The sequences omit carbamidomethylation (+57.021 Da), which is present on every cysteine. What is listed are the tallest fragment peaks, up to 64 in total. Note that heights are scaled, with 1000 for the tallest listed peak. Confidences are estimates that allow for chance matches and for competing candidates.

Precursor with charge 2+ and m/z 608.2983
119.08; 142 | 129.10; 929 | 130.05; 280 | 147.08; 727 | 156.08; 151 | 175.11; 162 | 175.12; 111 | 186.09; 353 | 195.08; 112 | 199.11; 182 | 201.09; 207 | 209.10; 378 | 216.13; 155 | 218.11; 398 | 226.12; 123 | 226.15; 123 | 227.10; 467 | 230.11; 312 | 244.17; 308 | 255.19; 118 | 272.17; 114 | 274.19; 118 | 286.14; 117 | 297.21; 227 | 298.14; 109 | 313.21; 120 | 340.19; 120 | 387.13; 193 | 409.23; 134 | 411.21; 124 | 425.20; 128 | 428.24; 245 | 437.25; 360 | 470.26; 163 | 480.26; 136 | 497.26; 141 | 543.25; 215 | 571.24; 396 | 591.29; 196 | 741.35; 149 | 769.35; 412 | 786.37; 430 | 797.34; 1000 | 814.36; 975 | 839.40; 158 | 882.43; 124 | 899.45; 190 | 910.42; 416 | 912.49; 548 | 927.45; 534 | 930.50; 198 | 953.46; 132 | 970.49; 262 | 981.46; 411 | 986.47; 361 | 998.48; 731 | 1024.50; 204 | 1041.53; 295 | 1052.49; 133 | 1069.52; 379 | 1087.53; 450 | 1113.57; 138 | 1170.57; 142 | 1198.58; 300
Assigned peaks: 147.08 is y1 | 218.11 is y2 | 313.21 is b2 | 428.24 is b3 | 814.36 is b6 | 927.45 is b7 | 998.48 is b8 | 1069.52 is b9 | 130.05 is y1-NH3 | 201.09 is y2-NH3 | 411.21 is b3-NH3 | 571.24 is b4-NH3 | 797.34 is b6-NH3 | 910.42 is b7-NH3 | 981.46 is b8-NH3 | 1052.49 is b9-NH3 | 786.37 is a6 | 899.45 is a7 | 970.49 is a8 | 1041.53 is a9 | 340.19 is int PEL | 387.13 is int CPE
Ranked matches: {"RRDCPELAAQ": "near certain"}
Formula: C48H82N18O17S
Calculated mass: 1214.5826 Da
Error: -0.5 ppm
Share of listed intensity explained: 47%
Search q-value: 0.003
Protein's organism: Caenorhabditis elegans
Neutral mass: 1214.582 Da
Order taken from the database: C4-E6

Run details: The sample was prepared from Caenorhabditis elegans. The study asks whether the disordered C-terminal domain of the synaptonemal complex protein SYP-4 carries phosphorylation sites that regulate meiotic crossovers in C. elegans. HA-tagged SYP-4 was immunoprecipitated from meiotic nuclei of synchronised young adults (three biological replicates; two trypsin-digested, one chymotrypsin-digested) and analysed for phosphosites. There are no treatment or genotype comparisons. Recorded for this sample: strain: syp-4::ha(ie29); gfp::cosa-1(meIs8); genotype: HA-tagged SYP-4, GFP-tagged COSA-1; material: meiotic nuclei from germline; time: young adult (48 hours after L1); medium: peptone-enriched nematode growth medium with E. coli OP50; treatment: bait: anti-HA antibody (SYP-4::HA); extract: anti-HA immunoprecipitation, in-gel digestion. Digestion: chymotrypsin.